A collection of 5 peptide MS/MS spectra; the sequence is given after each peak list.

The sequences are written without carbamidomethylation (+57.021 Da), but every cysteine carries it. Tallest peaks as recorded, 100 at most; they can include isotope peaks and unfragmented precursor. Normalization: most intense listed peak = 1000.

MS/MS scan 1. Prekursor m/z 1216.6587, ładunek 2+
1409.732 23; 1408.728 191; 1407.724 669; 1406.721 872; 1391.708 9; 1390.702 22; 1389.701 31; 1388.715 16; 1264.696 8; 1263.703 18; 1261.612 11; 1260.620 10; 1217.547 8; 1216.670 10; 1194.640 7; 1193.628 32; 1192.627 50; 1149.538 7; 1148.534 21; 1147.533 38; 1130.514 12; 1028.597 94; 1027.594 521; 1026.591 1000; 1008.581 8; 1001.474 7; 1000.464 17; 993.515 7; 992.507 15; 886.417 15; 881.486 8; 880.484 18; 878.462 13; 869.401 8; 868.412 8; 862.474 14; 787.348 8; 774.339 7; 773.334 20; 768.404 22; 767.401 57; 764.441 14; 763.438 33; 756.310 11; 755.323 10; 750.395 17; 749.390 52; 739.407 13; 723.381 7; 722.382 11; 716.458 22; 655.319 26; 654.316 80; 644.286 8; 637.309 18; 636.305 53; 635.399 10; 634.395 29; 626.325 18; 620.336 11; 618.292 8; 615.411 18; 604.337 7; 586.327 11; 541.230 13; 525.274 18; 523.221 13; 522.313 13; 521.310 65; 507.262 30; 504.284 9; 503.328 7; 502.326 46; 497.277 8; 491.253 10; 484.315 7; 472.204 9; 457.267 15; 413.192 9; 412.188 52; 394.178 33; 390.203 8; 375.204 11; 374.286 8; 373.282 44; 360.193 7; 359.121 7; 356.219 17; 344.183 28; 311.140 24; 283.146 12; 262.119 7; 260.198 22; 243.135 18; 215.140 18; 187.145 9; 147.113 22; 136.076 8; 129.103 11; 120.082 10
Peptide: LN[Deamidated]KVELEAKVDSLNDEINFLK
Confidence in the match: 0.90
Other possibilities: LNKVELEAKVDSLNDEINFLK picked at isotope +1, probability 0.10
Either deamidation, or the instrument picked a heavier isotope.
From protein: Keratin, type II cytoskeletal 4 (KRT4, P19013); Residues: 253-273
Peaks accounted for for the leading candidate: 120.082 (F immonium) | 129.103 (y1-H2O) | 147.113 (y1) | 215.140 (int EL-CO) | 243.135 (int EL) | 260.198 (y2) | 262.119 (int NF) | 359.121 (int NDE) | 375.204 (int INF) | 472.204 (int LNDE) | 504.284 (y4-NH3) | 521.310 (y4) | 522.313 (y4 13C) | 634.395 (y5) | 635.399 (y5 13C) | 763.438 (y6) | 764.441 (y6 13C) | 878.462 (y7) | 880.484 (b8-H2O) | 881.486 (b8-H2O 13C) | 992.507 (y8) | 993.515 (y8 13C) | 1008.581 (b9-H2O) | 1026.591 (b9) | 1027.594 (b9 13C) | 1028.597 (b9 13C2) | 1192.627 (y10) | 1193.628 (y10 13C) | 1194.640 (y10 13C2) | 1388.715 (y12-H2O) | 1389.701 (y12-NH3) | 1390.702 (y12-NH3 13C) | 1391.708 (y12-NH3 13C2) | 1406.721 (y12) | 1407.724 (y12 13C) | 1408.728 (y12 13C2) | 1409.732 (y12 13C3)

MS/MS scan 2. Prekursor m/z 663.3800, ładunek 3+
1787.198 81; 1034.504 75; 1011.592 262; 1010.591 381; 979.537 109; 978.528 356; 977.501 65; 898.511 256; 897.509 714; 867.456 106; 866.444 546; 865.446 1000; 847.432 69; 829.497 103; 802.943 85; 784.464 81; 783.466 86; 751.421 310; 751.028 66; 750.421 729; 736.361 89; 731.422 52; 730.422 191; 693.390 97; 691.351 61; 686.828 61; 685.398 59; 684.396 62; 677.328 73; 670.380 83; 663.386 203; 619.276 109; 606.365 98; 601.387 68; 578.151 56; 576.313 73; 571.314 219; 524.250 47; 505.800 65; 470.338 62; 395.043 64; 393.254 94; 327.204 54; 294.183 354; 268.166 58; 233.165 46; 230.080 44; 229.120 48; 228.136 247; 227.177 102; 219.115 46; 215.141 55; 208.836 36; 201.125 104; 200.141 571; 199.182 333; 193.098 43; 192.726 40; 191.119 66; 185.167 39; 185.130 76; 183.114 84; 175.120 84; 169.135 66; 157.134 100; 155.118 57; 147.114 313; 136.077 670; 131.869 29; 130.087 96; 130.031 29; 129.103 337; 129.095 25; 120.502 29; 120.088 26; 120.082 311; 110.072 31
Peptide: NIVKEELALLDGSNVVFK
Confidence in the match: 0.99
From protein: Prefoldin subunit 6 (PFDN6, O15212); Residues: 41-58
Peaks accounted for: 120.082 (F immonium) | 129.103 (y1-H2O) | 130.087 (y1-NH3) | 147.114 (y1) | 157.134 (int LA-CO) | 185.130 (int LA) | 199.182 (int LL-CO) | 200.141 (a2) | 201.125 (int LD-CO) | 227.177 (int LL) | 228.136 (b2) | 229.120 (int LD) | 294.183 (y2) | 327.204 (b3) | 393.254 (y3) | 505.800 (b9 2+) | 606.365 (y5) | 693.390 (y6) | 750.421 (y7) | 751.421 (y7 13C) | 847.432 (y8-H2O) | 865.446 (y8) | 866.444 (y8 13C) | 897.509 (b8) | 898.511 (b8 13C) | 978.528 (y9) | 979.537 (y9 13C) | 1010.591 (b9) | 1011.592 (b9 13C)

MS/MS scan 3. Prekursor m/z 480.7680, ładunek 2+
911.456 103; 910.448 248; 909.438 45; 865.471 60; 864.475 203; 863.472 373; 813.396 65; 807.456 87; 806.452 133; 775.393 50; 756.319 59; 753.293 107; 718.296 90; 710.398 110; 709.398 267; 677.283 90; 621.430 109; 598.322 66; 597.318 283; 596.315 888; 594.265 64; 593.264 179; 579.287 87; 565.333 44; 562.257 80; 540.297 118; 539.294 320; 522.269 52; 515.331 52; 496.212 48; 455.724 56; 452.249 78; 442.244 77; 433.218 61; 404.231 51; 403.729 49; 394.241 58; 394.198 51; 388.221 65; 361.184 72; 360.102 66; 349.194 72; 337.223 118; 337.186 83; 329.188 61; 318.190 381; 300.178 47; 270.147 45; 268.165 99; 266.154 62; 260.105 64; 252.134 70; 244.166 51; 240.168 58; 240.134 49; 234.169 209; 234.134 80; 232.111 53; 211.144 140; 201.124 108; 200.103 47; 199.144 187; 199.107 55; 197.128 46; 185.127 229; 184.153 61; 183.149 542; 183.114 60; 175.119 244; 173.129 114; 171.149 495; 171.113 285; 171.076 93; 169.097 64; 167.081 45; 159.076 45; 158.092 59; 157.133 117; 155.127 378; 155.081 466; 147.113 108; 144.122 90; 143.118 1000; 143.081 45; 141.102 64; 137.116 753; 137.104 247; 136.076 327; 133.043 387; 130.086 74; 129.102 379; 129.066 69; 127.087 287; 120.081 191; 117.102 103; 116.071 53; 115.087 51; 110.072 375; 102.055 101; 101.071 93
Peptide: PGPLGPHGTK
Confidence in the match: 0.99
Peaks accounted for: 110.072 (H immonium) | 127.087 (a2) | 129.102 (y1-H2O) | 130.086 (y1-NH3) | 147.113 (y1) | 155.081 (b2) | 252.134 (b3) | 268.165 (int GPL) | 270.147 (y5 2+) | 403.729 (y8 2+) | 404.231 (b5-H2O) | 442.244 (y4) | 522.269 (y5-NH3) | 539.294 (y5) | 540.297 (y5 13C) | 579.287 (y6-NH3) | 596.315 (y6) | 597.318 (y6 13C) | 598.322 (y6 13C2) | 709.398 (y7) | 710.398 (y7 13C) | 806.452 (y8) | 807.456 (y8 13C) | 863.472 (y9) | 864.475 (y9 13C) | 865.471 (y9 13C2)

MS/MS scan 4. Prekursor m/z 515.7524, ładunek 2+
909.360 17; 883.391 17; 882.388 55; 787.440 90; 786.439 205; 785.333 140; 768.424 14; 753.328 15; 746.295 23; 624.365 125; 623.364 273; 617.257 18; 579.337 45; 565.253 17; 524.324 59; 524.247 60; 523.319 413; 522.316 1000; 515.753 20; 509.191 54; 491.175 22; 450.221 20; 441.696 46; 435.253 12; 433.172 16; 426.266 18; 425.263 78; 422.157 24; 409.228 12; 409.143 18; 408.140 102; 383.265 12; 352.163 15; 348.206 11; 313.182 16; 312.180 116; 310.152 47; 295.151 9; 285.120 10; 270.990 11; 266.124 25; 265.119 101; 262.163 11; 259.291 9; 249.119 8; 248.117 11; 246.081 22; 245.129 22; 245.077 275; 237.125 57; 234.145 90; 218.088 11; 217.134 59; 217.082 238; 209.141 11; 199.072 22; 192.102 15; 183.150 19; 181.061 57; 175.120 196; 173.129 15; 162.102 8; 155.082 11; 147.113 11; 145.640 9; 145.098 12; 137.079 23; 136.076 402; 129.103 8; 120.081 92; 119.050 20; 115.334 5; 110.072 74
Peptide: DEYTPLHR
Confidence in the match: 0.99
From protein: Ankyrin repeat domain-containing protein 49 (ANKRD49, Q8WVL7); Residues: 107-114
Peaks accounted for: 110.072 (H immonium) | 136.076 (Y immonium) | 137.079 (Y immonium 13C) | 175.120 (y1) | 217.082 (a2) | 218.088 (a2 13C) | 237.125 (int YT-CO) | 245.077 (b2) | 246.081 (b2 13C) | 265.119 (int YT) | 266.124 (int YT 13C) | 295.151 (y2-NH3) | 312.180 (y2) | 313.182 (y2 13C) | 348.206 (int PLH) | 408.140 (b3) | 409.143 (b3 13C) | 425.263 (y3) | 426.266 (y3 13C) | 491.175 (b4-H2O) | 509.191 (b4) | 515.753 (precursor 2+) | 522.316 (y4) | 523.319 (y4 13C) | 524.324 (y4 13C2) | 623.364 (y5) | 624.365 (y5 13C) | 768.424 (y6-H2O)

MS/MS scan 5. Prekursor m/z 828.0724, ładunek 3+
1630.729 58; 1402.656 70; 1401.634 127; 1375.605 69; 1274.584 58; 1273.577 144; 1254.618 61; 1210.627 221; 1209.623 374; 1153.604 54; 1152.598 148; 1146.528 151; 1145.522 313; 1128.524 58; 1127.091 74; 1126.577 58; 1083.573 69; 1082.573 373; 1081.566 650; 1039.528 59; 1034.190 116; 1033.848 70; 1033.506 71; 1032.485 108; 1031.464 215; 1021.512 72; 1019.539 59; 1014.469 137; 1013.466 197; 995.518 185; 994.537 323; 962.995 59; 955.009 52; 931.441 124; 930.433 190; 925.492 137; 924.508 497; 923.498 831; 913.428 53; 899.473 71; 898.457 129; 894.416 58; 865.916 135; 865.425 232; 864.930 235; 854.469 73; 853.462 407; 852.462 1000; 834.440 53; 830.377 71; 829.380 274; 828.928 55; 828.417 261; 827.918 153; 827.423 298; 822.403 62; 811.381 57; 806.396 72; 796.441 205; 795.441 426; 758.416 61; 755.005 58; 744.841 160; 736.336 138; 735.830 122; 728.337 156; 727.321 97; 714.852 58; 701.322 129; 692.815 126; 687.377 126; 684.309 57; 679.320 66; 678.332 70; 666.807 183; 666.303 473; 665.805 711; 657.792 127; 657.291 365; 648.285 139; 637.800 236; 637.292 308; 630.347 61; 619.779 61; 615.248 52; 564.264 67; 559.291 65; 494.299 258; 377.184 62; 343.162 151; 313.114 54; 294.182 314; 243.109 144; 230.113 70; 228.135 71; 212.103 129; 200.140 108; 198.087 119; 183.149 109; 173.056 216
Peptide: [Carbamyl]-ETGFHLTTTNQGASAAGPGFSLKF
Confidence in the match: 0.99
Peaks accounted for: 173.056 (b1) | 212.103 (int GPG) | 230.113 (int ASA) | 243.109 (int NQ) | 294.182 (y2) | 313.114 (b3-H2O) | 494.299 (y4) | 564.264 (b10-H2O 2+) | 615.248 (b5) | 637.292 (b11 2+) | 657.291 (b12-NH3 2+) | 657.792 (b12-NH3 2+ 13C) | 665.805 (b12 2+) | 666.303 (b12 2+ 13C) | 666.807 (b12 2+ 13C2) | 692.815 (b13-NH3 2+) | 701.322 (b13 2+) | 728.337 (b6) | 735.830 (b14-H2O 2+) | 736.336 (b14-NH3 2+) | 744.841 (b14 2+) | 795.441 (y7) | 796.441 (y7 13C) | 811.381 (b7-H2O) | 822.403 (precursor-NH3 3+) | 834.440 (y8-H2O) | 852.462 (y8) | 853.462 (y8 13C) | 854.469 (y8 13C2) | 923.498 (y9) | 924.508 (y9 13C) | 930.433 (b8) | 931.441 (b8 13C) | 994.537 (y10) | 1013.466 (b9-H2O) | 1014.469 (b9-H2O 13C) | 1031.464 (b9) | 1081.566 (y11) | 1082.573 (y11 13C) | 1083.573 (y11 13C2) | 1145.522 (b10) | 1146.528 (b10 13C) | 1152.598 (y12) | 1153.604 (y12 13C) | 1209.623 (y13) | 1210.627 (y13 13C) | 1273.577 (b11) | 1274.584 (b11 13C) | 1401.634 (b13) | 1630.729 (b16)

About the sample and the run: This sample is of Homo sapiens origin. The fragmentation method was HCD.